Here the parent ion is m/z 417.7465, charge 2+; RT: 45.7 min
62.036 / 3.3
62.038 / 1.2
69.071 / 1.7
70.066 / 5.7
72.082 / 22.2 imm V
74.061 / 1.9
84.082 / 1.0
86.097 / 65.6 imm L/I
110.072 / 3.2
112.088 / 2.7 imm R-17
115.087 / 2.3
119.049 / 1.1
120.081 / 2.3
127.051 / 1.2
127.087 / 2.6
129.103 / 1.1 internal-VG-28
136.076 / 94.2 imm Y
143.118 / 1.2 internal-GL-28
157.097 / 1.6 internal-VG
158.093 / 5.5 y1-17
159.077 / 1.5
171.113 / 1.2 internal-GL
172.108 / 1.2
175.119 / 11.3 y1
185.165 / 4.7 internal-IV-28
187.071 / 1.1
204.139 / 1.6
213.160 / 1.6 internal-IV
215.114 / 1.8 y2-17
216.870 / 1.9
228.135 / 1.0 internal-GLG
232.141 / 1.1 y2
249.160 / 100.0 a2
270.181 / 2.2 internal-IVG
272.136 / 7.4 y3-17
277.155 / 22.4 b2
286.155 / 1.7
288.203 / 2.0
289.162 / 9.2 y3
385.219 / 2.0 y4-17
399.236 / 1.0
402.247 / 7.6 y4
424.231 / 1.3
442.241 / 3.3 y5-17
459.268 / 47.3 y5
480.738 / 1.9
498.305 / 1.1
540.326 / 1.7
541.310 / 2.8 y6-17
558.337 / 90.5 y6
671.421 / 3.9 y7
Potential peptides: {"YIVGLGGR": "99%"}
Modifications: none
Formula: C38H63N11O10
Explained intensity: 92%
Bonds covered: 7 of 7
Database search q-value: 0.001
Measured neutral mass: 833.478 Da
Termini: one end was not made by the enzyme
Order not fixed by the main ion series: none

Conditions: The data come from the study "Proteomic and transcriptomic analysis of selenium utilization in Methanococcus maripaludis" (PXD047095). organism=Methanococcus maripaludis. Experimental condition: strain: JJ (DSM 2067); genome: CP026606; material: cells; medium: McSe medium. The protease here was trypsin. Instrument: Q Exactive; fragmentation: HCD.